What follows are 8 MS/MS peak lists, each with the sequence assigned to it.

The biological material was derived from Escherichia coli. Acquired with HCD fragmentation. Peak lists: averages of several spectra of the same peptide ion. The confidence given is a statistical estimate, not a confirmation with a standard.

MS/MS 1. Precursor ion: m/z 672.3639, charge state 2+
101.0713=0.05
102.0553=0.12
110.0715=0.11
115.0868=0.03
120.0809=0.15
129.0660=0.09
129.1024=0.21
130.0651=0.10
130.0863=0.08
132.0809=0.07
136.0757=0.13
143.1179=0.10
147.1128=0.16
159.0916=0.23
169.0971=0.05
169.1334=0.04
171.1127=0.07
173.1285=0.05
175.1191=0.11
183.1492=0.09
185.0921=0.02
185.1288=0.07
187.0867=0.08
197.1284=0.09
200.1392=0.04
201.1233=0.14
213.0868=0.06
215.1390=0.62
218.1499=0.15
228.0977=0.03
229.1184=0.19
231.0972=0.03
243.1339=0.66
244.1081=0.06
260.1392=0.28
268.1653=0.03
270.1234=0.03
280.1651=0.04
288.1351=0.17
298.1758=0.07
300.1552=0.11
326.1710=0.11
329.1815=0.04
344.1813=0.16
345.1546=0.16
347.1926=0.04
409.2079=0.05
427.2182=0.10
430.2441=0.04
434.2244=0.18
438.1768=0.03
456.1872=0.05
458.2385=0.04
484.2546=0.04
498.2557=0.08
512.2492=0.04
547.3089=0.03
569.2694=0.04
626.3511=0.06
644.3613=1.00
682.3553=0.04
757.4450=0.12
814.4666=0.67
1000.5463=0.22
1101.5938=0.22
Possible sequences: {"LETWGLPLSEAK": "99%"}
Molecular formula: C62H98N14O19; Residues whose order the peaks leave open: L1-E2
Interpreted peaks: 102.0553 imm E | 129.1024 y1-H2O+ | 130.0863 y1-NH3+ | 143.1179 int(GL-CO) | 147.1128 y1+ | 159.0916 imm W | 171.1127 int(GL) | 200.1392 y2-H2O+ | 201.1233 y2-NH3+ | 213.0868 int(ET-H2O) | 215.1390 a2+ | 218.1499 y2+ | 231.0972 int(ET) | 243.1339 b2+ | 244.1081 int(WG) | 260.1392 int(TW-CO) | 268.1653 int(GLP) | 270.1234 int(TW-H2O) | 280.1651 int(PLS-H2O) | 288.1351 int(TW) | 298.1758 int(PLS) | 326.1710 b3-H2O+ | 329.1815 y3-H2O+ | 344.1813 b3+ | 345.1546 int(TWG) | 347.1926 y3+ | 427.2182 int(PLSE) | 434.2244 y4+ | 458.2385 int(TWGL) | 498.2557 int(PLSEA) | 512.2492 b4-H2O+ | 547.3089 y5+ | 569.2694 b5-H2O+ | 626.3511 y6-H2O+ | 644.3613 y6+ | 682.3553 b6-H2O+ | 757.4450 y7+ | 814.4666 y8+ | 1000.5463 y9+ | 1101.5938 y10+

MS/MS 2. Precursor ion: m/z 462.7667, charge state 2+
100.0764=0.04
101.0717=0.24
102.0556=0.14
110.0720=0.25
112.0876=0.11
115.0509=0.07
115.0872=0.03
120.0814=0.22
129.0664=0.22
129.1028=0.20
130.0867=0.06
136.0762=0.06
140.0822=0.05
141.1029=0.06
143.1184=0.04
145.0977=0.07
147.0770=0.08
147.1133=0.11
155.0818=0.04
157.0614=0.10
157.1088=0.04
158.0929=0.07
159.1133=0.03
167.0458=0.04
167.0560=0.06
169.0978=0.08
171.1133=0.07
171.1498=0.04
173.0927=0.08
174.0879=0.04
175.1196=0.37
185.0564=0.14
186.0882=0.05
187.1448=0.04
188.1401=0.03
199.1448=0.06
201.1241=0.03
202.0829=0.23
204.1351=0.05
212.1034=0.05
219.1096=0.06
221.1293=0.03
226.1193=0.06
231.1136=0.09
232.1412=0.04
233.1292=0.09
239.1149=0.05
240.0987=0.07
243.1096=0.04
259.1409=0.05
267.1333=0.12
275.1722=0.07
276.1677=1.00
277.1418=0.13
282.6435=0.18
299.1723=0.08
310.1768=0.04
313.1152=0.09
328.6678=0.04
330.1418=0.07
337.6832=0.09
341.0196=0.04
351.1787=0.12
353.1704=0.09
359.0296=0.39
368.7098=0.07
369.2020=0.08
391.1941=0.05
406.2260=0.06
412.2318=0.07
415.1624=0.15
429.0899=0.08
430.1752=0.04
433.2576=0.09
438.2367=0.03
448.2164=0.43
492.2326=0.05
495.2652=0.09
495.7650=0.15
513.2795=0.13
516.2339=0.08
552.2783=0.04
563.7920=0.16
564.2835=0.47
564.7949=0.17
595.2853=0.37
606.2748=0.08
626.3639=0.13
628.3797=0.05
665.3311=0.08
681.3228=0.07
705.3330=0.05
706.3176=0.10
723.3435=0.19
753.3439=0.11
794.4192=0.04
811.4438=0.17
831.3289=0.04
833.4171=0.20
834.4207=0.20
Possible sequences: {"LGQITHAGK": "90%"}
Molecular formula: C40H69N13O12; Residues whose order the peaks leave open: none
Interpreted peaks: 101.0717 imm Q | 110.0720 imm H | 129.1028 y1-H2O+ | 130.0867 y1-NH3+ | 143.1184 a2+ | 147.1133 y1+ | 171.1133 b2+ | 204.1351 y2+ | 275.1722 y3+ | 299.1723 b3+ | 368.7098 y7-H2O++ | 369.2020 y7-NH3++ | 406.2260 y8++ | 412.2318 y4+ | 495.2652 y5-H2O+ | 513.2795 y5+ | 626.3639 y6+ | 794.4192 y8-NH3+ | 811.4438 y8+

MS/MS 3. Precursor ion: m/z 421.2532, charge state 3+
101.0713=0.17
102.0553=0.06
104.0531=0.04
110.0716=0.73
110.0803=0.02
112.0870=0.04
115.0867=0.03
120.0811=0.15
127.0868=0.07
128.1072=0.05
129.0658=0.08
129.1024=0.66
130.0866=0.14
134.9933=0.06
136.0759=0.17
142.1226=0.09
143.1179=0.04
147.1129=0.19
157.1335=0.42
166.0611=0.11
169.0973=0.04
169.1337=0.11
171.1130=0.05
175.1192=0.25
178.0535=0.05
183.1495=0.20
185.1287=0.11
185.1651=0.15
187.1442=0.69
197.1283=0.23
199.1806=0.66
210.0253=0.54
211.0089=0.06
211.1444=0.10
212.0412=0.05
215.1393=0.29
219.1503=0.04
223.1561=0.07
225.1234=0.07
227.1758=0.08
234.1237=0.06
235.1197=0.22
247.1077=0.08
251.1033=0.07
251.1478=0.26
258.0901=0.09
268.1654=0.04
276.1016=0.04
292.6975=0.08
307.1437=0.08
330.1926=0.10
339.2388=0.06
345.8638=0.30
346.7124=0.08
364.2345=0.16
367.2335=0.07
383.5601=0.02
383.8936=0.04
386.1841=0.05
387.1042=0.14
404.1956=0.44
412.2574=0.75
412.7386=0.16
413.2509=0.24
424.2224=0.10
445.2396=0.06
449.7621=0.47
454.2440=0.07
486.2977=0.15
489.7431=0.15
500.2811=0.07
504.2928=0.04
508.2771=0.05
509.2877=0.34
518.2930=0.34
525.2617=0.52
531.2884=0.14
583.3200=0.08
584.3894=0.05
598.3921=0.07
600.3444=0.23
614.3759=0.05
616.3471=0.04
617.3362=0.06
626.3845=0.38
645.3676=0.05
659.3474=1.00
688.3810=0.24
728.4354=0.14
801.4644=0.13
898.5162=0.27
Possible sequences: {"LIHPLGVKPC[Carbamidomethyl]K": "99%"}
Molecular formula: C58H100N16O13S; Residues whose order the peaks leave open: G6-K8
Interpreted peaks: 110.0716 imm H | 129.1024 y1-H2O+ | 130.0866 y1-NH3+ | 147.1129 y1+ | 199.1806 a2+ | 227.1758 b2+ | 268.1654 int(PLG) | 307.1437 y2+ | 345.8638 y9+++ | 364.2345 b3+ | 367.2335 int(PLGV) | 383.5601 y10+++ | 386.1841 y3-H2O+ | 404.1956 y3+ | 449.7621 y8++ | 518.2930 y9++ | 688.3810 y6+ | 801.4644 y7+ | 898.5162 y8+

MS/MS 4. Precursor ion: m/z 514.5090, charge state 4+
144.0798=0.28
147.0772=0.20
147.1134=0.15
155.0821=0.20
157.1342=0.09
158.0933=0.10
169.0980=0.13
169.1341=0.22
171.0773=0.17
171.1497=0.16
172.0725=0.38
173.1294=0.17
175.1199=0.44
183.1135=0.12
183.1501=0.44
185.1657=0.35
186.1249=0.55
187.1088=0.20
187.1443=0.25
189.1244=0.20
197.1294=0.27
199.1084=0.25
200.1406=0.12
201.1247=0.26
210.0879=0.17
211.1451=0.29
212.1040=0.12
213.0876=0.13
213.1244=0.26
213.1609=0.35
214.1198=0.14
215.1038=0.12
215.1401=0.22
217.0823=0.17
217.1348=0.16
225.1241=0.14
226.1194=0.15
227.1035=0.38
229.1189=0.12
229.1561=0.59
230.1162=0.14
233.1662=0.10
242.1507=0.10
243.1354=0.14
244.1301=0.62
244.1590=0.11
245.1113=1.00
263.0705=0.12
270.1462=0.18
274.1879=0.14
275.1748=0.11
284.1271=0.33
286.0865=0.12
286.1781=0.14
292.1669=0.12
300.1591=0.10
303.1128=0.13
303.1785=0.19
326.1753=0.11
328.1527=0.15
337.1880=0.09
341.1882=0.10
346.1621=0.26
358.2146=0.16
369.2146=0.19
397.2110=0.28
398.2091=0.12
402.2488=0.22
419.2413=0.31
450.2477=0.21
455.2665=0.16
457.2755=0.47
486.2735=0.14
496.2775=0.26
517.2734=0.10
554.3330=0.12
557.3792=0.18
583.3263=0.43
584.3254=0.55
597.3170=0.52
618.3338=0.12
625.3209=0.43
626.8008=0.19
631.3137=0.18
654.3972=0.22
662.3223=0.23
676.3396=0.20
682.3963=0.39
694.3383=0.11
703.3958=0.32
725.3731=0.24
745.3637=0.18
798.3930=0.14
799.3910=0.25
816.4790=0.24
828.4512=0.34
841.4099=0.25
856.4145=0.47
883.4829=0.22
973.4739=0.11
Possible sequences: {"KVDYSTFLQEVNNDQVR": "99%"}
Molecular formula: C89H139N25O31; Residues whose order the peaks leave open: K1-T6, L8-Q9, E10-V11
Interpreted peaks: 158.0933 y1-NH3+ | 175.1199 y1+ | 211.1451 b2-NH3+ | 274.1879 y2+ | 326.1753 b3-NH3+ | 402.2488 y3+ | 517.2734 y4+ | 631.3137 y5+ | 676.3396 b6-H2O+ | 694.3383 b6+ | 745.3637 y6+ | 841.4099 b7+ | 973.4739 y8+

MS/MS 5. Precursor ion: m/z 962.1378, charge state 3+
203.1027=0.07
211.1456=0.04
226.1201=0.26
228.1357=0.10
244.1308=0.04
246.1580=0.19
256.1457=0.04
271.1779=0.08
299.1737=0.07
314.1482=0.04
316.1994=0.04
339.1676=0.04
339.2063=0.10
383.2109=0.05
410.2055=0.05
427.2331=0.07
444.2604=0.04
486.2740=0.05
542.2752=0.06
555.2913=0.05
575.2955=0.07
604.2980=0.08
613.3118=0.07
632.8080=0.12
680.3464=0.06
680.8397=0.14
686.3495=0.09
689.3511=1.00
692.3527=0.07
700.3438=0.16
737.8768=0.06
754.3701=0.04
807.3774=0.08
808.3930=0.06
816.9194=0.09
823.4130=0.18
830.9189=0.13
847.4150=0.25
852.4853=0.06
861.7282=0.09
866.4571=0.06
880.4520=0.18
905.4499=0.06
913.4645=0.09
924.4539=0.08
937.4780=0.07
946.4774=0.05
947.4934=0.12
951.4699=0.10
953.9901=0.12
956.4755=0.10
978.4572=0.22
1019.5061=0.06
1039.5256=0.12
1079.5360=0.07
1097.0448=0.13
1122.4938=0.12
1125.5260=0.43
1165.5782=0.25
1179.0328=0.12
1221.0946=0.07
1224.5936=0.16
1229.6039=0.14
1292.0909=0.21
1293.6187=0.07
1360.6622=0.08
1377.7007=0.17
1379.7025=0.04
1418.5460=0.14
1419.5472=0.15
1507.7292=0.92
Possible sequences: {"LGGAQQHDSVRLDPWVFMFSAGYRF": "99%"}
Molecular formula: C133H190N36O35S; Residues whose order the peaks leave open: S9-V10, L12-D13, G22-F25
Interpreted peaks: 228.1357 b3+ | 271.1779 a4+ | 299.1737 b4+ | 314.1482 int(GGAQ) | 383.2109 int(PWV) | 410.2055 b5-NH3+ | 427.2331 b5+ | 542.2752 y4+ | 555.2913 b6+ | 575.2955 b11++ | 613.3118 y5+ | 680.3464 b13-H2O++ | 680.8397 b13-NH3++ | 689.3511 b13++ | 692.3527 b7+ | 700.3438 y6+ | 737.8768 b14++ | 754.3701 y12++ | 807.3774 b8+ | 808.3930 int(PWVFMF) | 830.9189 b15++ | 847.4150 y7+ | 880.4520 b16++ | 905.4499 y23+++ | 924.4539 y24+++ | 937.4780 y15-H2O++ | 946.4774 y15++ | 953.9901 b17++ | 956.4755 precursor-NH3+++ | 978.4572 y8+ | 1019.5061 b18++ | 1039.5256 y17++ | 1097.0448 y18++ | 1125.5260 y9+ | 1165.5782 y19++ | 1221.0946 y20-NH3++ | 1224.5936 y10+ | 1229.6039 y20++ | 1293.6187 y21++ | 1360.6622 b13-NH3+ | 1377.7007 b13+ | 1507.7292 y12+

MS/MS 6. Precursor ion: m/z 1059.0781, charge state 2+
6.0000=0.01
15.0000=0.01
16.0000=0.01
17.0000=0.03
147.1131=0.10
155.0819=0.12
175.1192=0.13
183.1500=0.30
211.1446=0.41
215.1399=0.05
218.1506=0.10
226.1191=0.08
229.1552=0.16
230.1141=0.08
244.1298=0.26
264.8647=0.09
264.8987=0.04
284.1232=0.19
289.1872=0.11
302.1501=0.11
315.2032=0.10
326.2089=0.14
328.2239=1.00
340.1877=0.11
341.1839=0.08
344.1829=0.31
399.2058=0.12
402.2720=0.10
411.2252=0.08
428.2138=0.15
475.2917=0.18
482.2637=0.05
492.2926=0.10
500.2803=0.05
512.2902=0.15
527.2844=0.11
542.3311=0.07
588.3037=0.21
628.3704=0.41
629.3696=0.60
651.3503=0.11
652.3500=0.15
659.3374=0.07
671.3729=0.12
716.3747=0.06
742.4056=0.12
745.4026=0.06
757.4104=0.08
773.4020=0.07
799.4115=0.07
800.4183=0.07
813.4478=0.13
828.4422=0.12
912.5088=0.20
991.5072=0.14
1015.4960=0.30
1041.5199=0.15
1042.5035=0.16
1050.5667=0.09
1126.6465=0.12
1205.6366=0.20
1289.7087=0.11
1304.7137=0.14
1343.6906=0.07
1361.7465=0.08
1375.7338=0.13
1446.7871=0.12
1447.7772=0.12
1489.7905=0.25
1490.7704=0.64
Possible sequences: {"KVGGSLEAAVTLYAEPELAAK": "99%"}
Molecular formula: C95H157N23O31; Residues whose order the peaks leave open: K1-L6, T11-L12, P16-E17
Interpreted peaks: 147.1131 y1+ | 211.1446 b2-NH3+ | 218.1506 y2+ | 289.1872 y3+ | 340.1877 int(PEL) | 402.2720 y4+ | 411.2252 int(PELA) | 482.2637 int(PELAA) | 542.3311 b6+ | 628.3704 y6+ | 671.3729 b7+ | 742.4056 b8+ | 745.4026 b15++ | 757.4104 y7+ | 813.4478 b9+ | 828.4422 y8+ | 912.5088 b10+ | 991.5072 y9+ | 1050.5667 precursor-NH3++ | 1126.6465 b12+ | 1205.6366 y11+ | 1289.7087 b13+ | 1304.7137 y12+ | 1375.7338 y13+ | 1446.7871 y14+ | 1447.7772 y14+ isotope | 1489.7905 b15+

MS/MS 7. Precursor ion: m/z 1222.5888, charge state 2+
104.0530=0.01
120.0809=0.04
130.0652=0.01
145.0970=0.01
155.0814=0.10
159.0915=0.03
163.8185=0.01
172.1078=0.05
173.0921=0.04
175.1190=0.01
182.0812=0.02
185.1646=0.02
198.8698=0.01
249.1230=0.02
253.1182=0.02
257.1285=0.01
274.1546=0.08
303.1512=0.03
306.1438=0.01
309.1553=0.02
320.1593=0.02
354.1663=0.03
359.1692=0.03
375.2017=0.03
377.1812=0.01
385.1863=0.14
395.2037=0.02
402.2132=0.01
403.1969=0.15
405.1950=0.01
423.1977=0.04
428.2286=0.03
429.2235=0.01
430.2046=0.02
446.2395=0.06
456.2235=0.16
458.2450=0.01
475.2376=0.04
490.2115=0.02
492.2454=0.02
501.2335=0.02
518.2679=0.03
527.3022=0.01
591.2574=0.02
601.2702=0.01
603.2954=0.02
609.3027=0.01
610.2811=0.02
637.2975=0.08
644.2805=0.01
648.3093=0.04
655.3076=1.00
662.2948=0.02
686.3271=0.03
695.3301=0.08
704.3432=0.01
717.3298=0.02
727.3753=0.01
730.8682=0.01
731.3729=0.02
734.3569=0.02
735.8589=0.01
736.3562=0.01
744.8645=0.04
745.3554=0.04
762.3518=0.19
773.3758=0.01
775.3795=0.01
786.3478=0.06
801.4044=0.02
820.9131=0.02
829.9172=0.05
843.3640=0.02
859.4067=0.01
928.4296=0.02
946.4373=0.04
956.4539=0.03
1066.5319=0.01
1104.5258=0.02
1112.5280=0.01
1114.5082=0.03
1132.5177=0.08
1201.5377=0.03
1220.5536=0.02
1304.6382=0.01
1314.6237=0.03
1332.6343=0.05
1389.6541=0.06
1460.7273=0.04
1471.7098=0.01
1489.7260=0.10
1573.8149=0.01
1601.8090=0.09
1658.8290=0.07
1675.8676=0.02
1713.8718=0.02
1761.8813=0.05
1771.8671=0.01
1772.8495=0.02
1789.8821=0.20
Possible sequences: {"LGDHPQNPSWSLGVLGMPGFTAY": "99%"}
Molecular formula: C112H162N28O32S; Residues whose order the peaks leave open: L1-H4, P5-Q6, P18-G19
Interpreted peaks: 104.0530 imm M | 120.0809 imm F | 145.0970 int(TA-CO) | 155.0814 int(PG) | 159.0915 imm W | 173.0921 int(TA) | 182.0812 y1+ | 249.1230 int(FT) | 253.1182 y2+ | 306.1438 int(GFT) | 320.1593 int(FTA) | 354.1663 y3+ | 377.1812 int(GFTA) | 395.2037 a4+ | 403.1969 int(PGFT) | 423.1977 b4+ | 501.2335 y4+ | 601.2702 b11-H2O++ | 610.2811 b11++ | 637.2975 y6-H2O+ | 648.3093 b6+ | 655.3076 y6+ | 686.3271 b13-H2O++ | 695.3301 b13++ | 734.3569 a7+ | 735.8589 b14-H2O++ | 736.3562 b14-NH3++ | 744.8645 b14++ | 745.3554 b14++ isotope | 762.3518 b7+ | 786.3478 y7+ | 801.4044 b15++ | 820.9131 b16-H2O++ | 829.9172 b16++ | 843.3640 y8+ | 859.4067 b8+ | 928.4296 b9-H2O+ | 946.4373 b9+ | 956.4539 y9+ | 1104.5258 a10+ | 1114.5082 b10-H2O+ | 1132.5177 b10+ | 1201.5377 b11-H2O+ | 1304.6382 a12+ | 1314.6237 b12-H2O+ | 1332.6343 b12+ | 1389.6541 b13+ | 1573.8149 a15+ | 1601.8090 b15+ | 1658.8290 b16+ | 1761.8813 a17+ | 1771.8671 b17-H2O+ | 1772.8495 b17-NH3+ | 1789.8821 b17+

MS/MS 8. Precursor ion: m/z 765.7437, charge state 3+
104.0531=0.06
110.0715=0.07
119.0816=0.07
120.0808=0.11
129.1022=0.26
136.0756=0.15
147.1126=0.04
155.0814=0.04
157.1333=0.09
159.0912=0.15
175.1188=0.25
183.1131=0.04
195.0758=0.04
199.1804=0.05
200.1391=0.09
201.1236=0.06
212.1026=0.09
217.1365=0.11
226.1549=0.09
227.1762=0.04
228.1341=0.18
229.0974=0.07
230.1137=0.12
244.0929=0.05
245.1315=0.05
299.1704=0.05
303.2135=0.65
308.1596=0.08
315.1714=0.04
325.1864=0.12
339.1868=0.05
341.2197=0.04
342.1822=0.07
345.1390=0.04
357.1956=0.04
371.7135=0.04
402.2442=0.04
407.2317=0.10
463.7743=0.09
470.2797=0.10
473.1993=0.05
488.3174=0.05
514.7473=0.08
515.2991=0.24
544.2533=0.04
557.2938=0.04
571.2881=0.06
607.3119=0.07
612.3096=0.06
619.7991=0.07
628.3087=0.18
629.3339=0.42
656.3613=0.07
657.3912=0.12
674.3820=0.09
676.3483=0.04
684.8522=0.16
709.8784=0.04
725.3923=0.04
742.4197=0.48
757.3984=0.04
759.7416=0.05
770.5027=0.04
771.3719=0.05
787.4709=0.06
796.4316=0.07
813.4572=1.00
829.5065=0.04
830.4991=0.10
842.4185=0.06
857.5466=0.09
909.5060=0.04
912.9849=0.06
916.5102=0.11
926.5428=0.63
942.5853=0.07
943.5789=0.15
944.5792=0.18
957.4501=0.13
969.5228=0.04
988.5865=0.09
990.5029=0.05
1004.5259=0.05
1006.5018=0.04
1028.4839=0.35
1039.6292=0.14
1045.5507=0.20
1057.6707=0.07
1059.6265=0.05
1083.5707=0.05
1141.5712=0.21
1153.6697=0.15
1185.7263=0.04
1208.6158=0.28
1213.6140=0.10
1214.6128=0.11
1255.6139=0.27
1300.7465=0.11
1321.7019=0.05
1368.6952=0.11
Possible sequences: {"KPMLWDADALN[Deamidated]LLAINPDKR": "99%"}
Molecular formula: C103H167N27O30S; Residues whose order the peaks leave open: K1-P2, D6-A7, N16-D18
Interpreted peaks: 104.0531 imm M | 159.0912 imm W | 175.1188 y1+ | 199.1804 int(LL-CO) | 200.1391 int(IN-CO) | 212.1026 int(NP) | 217.1365 int(ML-CO) | 226.1549 b2+ | 227.1762 int(LL) | 228.1341 int(IN) | 229.0974 int(PM) | 245.1315 int(ML) | 299.1704 int(AIN) | 303.2135 y2+ | 315.1714 y5++ | 325.1864 int(INP) | 339.1868 b3-H2O+ | 342.1822 int(PML) | 357.1956 b3+ | 371.7135 y6++ | 407.2317 y7++ | 463.7743 y8++ | 470.2797 b4+ | 514.7473 b9++ | 571.2881 b10++ | 612.3096 y5-NH3+ | 619.7991 b11-H2O++ | 629.3339 y5+ | 656.3613 b5+ | 725.3923 y6-NH3+ | 742.4197 y6+ | 759.7416 precursor-H2O+++ | 796.4316 y7-NH3+ | 813.4572 y7+ | 842.4185 b7+ | 909.5060 y8-NH3+ | 926.5428 y8+ | 957.4501 b8+ | 1028.4839 b9+ | 1039.6292 y9+ | 1141.5712 b10+